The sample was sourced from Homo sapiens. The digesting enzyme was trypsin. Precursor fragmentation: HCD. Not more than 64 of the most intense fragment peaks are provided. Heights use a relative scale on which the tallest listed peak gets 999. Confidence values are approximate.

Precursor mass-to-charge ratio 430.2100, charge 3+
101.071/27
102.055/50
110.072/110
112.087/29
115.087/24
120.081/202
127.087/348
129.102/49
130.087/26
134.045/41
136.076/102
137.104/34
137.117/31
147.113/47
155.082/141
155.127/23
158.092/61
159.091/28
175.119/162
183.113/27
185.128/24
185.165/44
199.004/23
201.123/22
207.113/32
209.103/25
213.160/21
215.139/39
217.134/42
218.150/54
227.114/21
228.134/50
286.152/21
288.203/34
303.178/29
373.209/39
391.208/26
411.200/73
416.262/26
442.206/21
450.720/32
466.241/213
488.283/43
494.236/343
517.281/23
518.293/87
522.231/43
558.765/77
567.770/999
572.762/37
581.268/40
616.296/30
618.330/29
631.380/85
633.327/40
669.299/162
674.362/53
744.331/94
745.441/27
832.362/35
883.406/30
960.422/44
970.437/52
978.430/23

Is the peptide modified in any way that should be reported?
Modifications to report: none.

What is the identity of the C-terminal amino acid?
R = arginine.

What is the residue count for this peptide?
It contains 10 residues.

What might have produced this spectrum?
GPFSRYDYQR (90%)

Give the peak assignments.
  101.071 imm. Q
  112.087 imm. R-NH3
  120.081 imm. F
  127.087 a2
  136.076 imm. Y
  155.082 b2
  158.092 y1-NH3
  175.119 y1
  286.152 y2-NH3
  303.178 y2
  391.208 int FSR
  411.200 y9 3+
  442.206 y6-NH3 2+
  450.720 y6 2+
  466.241 y3
  494.236 y7 2+
  522.231 int SRYD
  558.765 y8-H2O 2+
  567.770 y8 2+
  581.268 y4
  616.296 y9 2+
  744.331 y5
  883.406 y6-NH3
  970.437 y7-NH3